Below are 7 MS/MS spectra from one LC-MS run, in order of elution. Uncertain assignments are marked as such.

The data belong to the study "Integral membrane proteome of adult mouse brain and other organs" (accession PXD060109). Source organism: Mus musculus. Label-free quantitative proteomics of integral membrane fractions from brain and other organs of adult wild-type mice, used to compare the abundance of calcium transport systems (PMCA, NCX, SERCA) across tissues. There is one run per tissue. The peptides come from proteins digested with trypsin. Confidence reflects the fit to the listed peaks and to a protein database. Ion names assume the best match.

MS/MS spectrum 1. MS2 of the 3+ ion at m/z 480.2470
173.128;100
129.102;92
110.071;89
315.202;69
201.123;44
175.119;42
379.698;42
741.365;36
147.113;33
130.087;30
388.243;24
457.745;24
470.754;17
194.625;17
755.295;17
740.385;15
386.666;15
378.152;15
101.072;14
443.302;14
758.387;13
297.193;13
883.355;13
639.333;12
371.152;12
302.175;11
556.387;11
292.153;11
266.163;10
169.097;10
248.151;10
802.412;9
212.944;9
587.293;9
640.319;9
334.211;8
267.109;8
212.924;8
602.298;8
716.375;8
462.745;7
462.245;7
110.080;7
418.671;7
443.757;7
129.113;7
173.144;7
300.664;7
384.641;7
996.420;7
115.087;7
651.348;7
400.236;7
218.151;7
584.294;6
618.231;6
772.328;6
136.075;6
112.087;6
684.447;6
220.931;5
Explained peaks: 147.11 y1, 218.15 y2, 315.20 y3, 443.30 y4, 556.39 y5, 684.45 y6, 400.24 y7(2+), 457.75 y8(2+), 587.29 y11(2+), 651.35 y12(2+), 266.16 b2, 755.30 b7, 378.15 b7(2+), 883.36 b8, 996.42 b9, 129.10 y1-H2O, 130.09 y1-NH3, 201.12 y2-NH3, 297.19 y3-H2O, 334.21 y6-NH3(2+), 248.15 b2-H2O, 602.30 b11-H2O(2+), 169.10 internal-PA, 101.07 Imm-Q, 110.07 Imm-H
Peptide call: HKGSDS[Formyl]DQLKPAK
How sure: 0.45
Next best: HKGS[Formyl]DSDQLKPAK (0.40)

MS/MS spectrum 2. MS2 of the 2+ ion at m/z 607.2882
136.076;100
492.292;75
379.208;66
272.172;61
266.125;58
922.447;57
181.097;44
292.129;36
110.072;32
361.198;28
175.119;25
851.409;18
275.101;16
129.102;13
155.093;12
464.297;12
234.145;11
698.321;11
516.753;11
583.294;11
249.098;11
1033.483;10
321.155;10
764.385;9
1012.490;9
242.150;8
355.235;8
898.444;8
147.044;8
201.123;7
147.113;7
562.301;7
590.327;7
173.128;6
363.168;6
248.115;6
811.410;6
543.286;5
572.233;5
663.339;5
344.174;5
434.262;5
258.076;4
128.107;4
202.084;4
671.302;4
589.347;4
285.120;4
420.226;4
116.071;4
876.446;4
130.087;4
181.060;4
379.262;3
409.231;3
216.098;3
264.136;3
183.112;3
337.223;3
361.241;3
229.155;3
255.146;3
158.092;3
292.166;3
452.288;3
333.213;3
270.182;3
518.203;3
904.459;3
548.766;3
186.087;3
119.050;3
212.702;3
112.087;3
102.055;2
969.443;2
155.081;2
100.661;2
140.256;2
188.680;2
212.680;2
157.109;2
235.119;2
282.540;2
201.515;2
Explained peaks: 147.11 y1, 234.15 y2, 333.21 y3, 434.26 y4, 663.34 y6, 764.39 y7, 851.41 y8, 922.45 y9, 292.13 b2, 363.17 b3, 129.10 y1-H2O, 130.09 y1-NH3, 1033.48 y10-NH3, 516.75 y10-H2O(2+), 275.10 b2-NH3, 264.14 a2, 136.08 Imm-Y
Peptide call: YQASTS[Formyl]NTVSK
How sure: 0.85
Next best: none

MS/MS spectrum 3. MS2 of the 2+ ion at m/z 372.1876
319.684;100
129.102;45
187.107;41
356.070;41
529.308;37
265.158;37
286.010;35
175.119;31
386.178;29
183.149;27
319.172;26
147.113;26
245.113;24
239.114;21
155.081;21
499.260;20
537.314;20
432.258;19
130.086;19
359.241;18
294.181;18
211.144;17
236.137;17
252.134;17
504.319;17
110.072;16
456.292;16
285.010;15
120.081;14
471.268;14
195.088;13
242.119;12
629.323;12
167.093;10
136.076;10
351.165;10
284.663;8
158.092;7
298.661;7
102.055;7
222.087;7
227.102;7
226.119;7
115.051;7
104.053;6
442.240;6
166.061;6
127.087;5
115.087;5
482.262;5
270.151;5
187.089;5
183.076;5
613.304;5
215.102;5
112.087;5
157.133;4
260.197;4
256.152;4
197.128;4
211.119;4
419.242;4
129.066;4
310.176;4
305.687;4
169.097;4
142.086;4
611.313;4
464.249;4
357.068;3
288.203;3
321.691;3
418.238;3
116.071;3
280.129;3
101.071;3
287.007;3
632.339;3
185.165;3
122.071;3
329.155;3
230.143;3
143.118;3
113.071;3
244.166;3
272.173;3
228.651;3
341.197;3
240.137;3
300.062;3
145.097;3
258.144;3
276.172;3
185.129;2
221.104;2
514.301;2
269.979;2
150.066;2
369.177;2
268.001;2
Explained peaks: 245.11 y2, 514.30 y4, 629.32 y5, 115.05 b2, 386.18 b4, 499.26 b5, 298.66 b6(2+), 227.10 y2-H2O, 611.31 y5-H2O, 471.27 a5, 102.06 Imm-E, 112.09 Imm-R-NH3
Peptide call: GGS[Formyl]RLPE
How sure: 0.40
Next best: none

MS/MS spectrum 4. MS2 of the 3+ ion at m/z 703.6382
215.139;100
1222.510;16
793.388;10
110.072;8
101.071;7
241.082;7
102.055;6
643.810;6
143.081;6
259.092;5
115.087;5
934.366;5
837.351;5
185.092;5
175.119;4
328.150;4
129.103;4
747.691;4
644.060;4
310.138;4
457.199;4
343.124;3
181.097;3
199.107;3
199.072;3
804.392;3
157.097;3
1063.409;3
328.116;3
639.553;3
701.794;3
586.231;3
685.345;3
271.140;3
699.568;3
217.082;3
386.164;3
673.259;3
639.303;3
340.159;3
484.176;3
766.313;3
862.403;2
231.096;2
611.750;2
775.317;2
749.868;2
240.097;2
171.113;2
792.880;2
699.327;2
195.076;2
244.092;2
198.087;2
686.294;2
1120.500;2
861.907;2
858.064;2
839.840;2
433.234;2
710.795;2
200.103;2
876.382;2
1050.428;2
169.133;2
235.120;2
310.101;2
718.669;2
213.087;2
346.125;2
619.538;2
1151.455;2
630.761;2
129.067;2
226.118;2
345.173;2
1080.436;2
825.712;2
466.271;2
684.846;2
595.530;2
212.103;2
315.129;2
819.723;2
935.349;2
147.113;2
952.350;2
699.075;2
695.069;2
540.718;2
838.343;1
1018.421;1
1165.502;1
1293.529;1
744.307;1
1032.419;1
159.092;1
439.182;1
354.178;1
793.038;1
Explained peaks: 215.14 y2, 143.08 b2, 271.14 b3, 386.16 b4, 876.38 b8, 1222.51 b12, 611.75 b12(2+), 710.80 b14(2+), 775.32 b15(2+), 839.84 b16(2+), 1032.42 b10-H2O, 701.79 b14-H2O(2+), 766.31 b15-H2O(2+), 115.09 a2, 157.10 internal-SP-CO, 171.11 internal-PT-CO, 185.09 internal-SP, 195.08 internal-S[Formyl]P-H2O, 199.11 internal-PT, 200.10 internal-AQ, 213.09 internal-S[Formyl]P, 217.08 internal-ES, 226.12 internal-PQ, 231.10 internal-TE, 241.08 internal-EE-H2O, 244.09 internal-QS[Formyl], 259.09 internal-EE, 315.13 internal-AQS[Formyl], 586.23 internal-PTEEE, 673.26 internal-PTEEES, 101.07 Imm-Q, 102.06 Imm-E, 110.07 Imm-H
Peptide call: AAQS[Formyl]PQQHSSGDPTEEESPV
How sure: 0.30
Next best: none

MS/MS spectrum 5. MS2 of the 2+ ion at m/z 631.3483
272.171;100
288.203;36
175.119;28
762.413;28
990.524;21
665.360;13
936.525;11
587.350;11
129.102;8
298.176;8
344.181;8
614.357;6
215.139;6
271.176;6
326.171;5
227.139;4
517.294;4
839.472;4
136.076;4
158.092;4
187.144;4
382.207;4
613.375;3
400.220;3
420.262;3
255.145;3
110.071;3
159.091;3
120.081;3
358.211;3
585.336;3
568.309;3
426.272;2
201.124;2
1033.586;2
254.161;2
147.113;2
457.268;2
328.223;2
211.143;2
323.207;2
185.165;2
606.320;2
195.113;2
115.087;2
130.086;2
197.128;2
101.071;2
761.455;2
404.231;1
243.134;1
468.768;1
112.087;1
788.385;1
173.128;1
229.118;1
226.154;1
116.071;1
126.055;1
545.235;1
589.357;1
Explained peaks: 175.12 y1, 272.17 y2, 839.47 y7, 936.53 y8, 468.77 y8(2+), 1033.59 y9, 517.29 y9(2+), 229.12 b2, 326.17 b3, 761.46 b7, 990.52 b9, 158.09 y1-NH3, 254.16 y2-H2O, 255.15 y2-NH3, 201.12 a2, 298.18 a3, 195.11 internal-PP, 211.14 internal-LP, 226.15 internal-PK, 323.21 internal-PPK, 420.26 internal-PPPK, 568.31 internal-PKLND, 665.36 internal-PPKLND, 112.09 Imm-R-NH3
Peptide call: [Formyl]-SLPPPKLNDPR
How sure: 0.60
Next best: S[Formyl]LPPPKLNDPR (0.30)

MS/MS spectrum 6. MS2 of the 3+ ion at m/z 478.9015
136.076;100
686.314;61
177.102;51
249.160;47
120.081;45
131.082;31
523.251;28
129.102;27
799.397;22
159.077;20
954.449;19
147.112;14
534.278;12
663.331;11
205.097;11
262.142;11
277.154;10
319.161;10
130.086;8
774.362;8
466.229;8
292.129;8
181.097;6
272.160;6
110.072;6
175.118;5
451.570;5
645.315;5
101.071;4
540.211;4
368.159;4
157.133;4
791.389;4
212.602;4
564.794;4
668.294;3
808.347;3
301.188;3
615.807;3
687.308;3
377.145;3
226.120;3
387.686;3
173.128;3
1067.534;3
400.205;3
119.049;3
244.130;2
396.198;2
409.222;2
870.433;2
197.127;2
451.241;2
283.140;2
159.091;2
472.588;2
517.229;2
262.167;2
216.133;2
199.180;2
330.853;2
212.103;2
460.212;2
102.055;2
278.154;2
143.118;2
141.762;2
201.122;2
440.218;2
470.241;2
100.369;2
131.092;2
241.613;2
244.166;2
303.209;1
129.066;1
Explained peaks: 147.11 y1, 262.14 y2, 663.33 y6, 791.39 y7, 396.20 y7(2+), 954.45 y8, 1067.53 y9, 615.81 y10(2+), 205.10 b2, 368.16 b3, 129.10 y1-H2O, 130.09 y1-NH3, 244.13 y2-H2O, 645.32 y6-H2O, 774.36 y7-NH3, 387.69 y7-NH3(2+), 177.10 a2, 216.13 internal-SK, 249.16 internal-YI-CO, 277.15 internal-YI, 292.13 internal-YQ, 440.22 internal-YIY, 101.07 Imm-Q, 102.06 Imm-E, 120.08 Imm-F, 136.08 Imm-Y
Peptide call: GFYIYQEGSKN[Deamidated]K
How sure: 0.99
Next best: none

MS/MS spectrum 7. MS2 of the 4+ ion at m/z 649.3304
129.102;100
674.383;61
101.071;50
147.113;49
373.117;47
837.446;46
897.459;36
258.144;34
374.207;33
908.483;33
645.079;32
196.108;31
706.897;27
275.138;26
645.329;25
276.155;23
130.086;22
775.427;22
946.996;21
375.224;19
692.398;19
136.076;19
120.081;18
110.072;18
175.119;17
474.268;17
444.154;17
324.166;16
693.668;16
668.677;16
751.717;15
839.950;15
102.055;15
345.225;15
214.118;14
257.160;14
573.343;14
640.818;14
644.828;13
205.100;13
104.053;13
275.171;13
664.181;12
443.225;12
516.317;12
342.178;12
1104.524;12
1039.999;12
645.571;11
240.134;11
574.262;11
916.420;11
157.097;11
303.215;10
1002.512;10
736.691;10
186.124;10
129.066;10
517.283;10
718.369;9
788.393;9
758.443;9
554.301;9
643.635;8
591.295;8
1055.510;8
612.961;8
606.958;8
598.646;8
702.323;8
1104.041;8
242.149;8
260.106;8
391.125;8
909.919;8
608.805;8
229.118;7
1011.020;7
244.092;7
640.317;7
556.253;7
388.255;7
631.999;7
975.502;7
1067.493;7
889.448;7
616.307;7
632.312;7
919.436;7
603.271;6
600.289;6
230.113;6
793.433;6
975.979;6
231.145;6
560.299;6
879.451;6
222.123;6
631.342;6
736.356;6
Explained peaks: 147.11 y1, 275.17 y2, 388.26 y3, 516.32 y4, 758.44 y6, 706.90 y12(2+), 775.43 y13(2+), 517.28 y13(3+), 839.95 y14(2+), 560.30 y14(3+), 897.46 y15(2+), 598.65 y15(3+), 947.00 y16(2+), 1011.02 y17(2+), 751.72 y19(3+), 214.12 b2, 342.18 b3, 443.23 b4, 574.26 b5, 702.32 b6, 916.42 b8, 612.96 b16(3+), 1040.00 b18(2+), 693.67 b18(3+), 1104.04 b19(2+), 736.36 b19(3+), 129.10 y1-H2O, 130.09 y1-NH3, 257.16 y2-H2O, 258.14 y2-NH3, 1002.51 y17-NH3(2+), 196.11 b2-H2O, 324.17 b3-H2O, 556.25 b5-H2O, 186.12 a2, 644.83 p-H2O(4+), 645.08 p-NH3(4+), 101.07 Imm-Q, 102.06 Imm-E, 104.05 Imm-M, 110.07 Imm-H, 645.33 p-NH3(4+)+i, 736.69 b19(3+)+i
Peptide call: [Formyl]-GKQTMQVDEHARPQTTLEQLQK
How sure: 0.75
Next best: GK[Formyl]QTMQVDEHARPQTTLEQLQK (0.05)